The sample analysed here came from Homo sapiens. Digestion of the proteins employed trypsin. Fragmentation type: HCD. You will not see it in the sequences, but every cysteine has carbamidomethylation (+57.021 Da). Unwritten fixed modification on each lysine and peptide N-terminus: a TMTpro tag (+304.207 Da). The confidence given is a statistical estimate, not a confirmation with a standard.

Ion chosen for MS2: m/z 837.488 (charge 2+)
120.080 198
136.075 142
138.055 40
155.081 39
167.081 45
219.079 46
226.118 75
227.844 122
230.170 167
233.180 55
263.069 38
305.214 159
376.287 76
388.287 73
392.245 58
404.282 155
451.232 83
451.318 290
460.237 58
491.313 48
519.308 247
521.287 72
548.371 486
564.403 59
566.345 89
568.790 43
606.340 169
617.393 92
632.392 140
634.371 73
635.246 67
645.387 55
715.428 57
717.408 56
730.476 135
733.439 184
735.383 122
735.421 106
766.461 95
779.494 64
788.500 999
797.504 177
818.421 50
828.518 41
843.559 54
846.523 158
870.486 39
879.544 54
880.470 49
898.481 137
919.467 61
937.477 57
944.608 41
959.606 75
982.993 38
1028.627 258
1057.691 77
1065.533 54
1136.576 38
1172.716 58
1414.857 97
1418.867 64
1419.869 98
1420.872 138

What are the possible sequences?
VDLTLLS[Phospho]PK
Certainty: secure, 99%
Also possible: none close

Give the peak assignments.
788.500: precursor-H3PO4^2
548.371: y2
451.318: y1
1028.627: b7-H3PO4
519.308: b2
733.439: b4
305.214: cleaved tag
846.523: b5
404.282: b1
632.392: b3
730.476: y4-H3PO4
617.393: y3-H3PO4
1057.691: y7-H3PO4
376.287: a1
959.606: b6
1172.716: y8-H3PO4
715.428: b4-H2O
843.559: y5-H3PO4
491.313: a2
944.608: y6-H3PO4
828.518: b5-H2O
Further peaks fit a co-eluting peptide: TDITYPAGFM[Oxidation]DVISIDK (3+), giving b2 521.287, y2 566.345, b3 634.371, b4 735.421, y4 766.461, y5 879.544, b5 898.481